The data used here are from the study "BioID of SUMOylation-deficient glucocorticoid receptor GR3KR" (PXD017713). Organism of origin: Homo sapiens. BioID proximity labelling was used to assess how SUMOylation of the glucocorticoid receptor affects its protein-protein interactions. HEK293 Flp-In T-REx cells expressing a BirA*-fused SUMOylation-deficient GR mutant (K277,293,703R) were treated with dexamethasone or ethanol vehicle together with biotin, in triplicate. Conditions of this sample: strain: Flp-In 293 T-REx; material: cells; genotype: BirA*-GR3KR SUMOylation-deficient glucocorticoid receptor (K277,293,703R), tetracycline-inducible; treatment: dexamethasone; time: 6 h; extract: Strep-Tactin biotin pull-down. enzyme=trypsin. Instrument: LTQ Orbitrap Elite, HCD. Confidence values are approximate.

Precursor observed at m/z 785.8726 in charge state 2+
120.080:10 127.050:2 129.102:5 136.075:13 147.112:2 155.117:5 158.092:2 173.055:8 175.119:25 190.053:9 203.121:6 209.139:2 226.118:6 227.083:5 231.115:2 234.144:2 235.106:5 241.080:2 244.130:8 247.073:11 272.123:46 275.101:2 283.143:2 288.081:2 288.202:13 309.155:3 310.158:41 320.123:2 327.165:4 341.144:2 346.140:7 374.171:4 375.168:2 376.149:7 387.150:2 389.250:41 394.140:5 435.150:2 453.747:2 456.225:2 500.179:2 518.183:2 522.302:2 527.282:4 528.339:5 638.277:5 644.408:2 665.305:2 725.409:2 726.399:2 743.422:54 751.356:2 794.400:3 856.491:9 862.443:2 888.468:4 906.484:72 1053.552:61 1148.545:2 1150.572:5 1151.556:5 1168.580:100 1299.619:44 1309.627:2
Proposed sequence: GDVMDFYK[Biotin]TLR (90%)
Mass error: -0.8 ppm
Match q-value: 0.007
Source protein: Glucocorticoid receptor (NR3C1, P04150)
Position in protein: 24-34
Organism: Homo sapiens
Precursor neutral mass: 1569.731 Da
Order not fixed by the main ion series: G1-D2
Annotated peaks: 120.08: F immonium, 136.08: Y immonium, 158.09: y1-NH3, 173.06: b2, 175.12: y1, 203.12: VM-CO internal, 231.12: VM internal, 244.13: a3, 247.07: MD internal, 272.12: b3, 288.20: y2, 346.14: DVM internal, 389.25: y3, 394.14: MDF internal, 453.75: y5++, 456.23: K[Biotin]T internal, 500.18: b5-H2O, 527.28: y6++, 725.41: y4-H2O, 726.40: y4-NH3, 743.42: y4, 888.47: y5-H2O, 906.48: y5, 1053.55: y6, 1150.57: y7-H2O, 1151.56: y7-NH3, 1168.58: y7, 1299.62: y8